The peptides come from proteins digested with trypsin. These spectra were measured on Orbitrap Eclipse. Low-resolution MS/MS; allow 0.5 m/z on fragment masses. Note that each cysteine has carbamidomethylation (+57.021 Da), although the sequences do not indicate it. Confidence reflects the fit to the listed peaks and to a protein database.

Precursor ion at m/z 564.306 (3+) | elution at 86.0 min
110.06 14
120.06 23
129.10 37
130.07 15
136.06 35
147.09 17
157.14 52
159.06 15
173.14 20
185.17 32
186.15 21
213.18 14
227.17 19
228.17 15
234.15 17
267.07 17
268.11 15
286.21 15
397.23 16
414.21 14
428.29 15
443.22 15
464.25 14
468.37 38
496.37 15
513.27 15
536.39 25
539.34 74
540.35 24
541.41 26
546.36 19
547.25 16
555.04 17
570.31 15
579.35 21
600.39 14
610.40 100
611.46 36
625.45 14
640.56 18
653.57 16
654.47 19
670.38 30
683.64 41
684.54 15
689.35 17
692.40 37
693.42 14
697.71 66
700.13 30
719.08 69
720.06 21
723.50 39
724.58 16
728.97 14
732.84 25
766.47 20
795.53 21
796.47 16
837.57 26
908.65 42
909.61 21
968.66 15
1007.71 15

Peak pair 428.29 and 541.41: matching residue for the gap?
A difference of 113.12 is observed; it matches leucine or isoleucine (L/I), residue mass 113.08.

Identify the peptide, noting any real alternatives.
ALNELELANLAAAYSK (confidence 0.99)

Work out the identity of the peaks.
147.09 = y1 | 234.15 = y2 | 397.23 = y3 | 468.37 = y4 | 539.34 = y5 | 610.40 = y6 | 723.50 = y7 | 837.57 = y8 | 908.65 = y9 | 185.17 = b2 | 428.29 = b4 | 541.41 = b5 | 670.38 = b6 | 968.66 = b9 | 129.10 = y1-H2O | 766.47 = b7-NH3 | 157.14 = a2 | 136.06 = imm. Y | 540.35 = y5 isotope | 611.46 = y6 isotope | 724.58 = y7 isotope | 909.61 = y9 isotope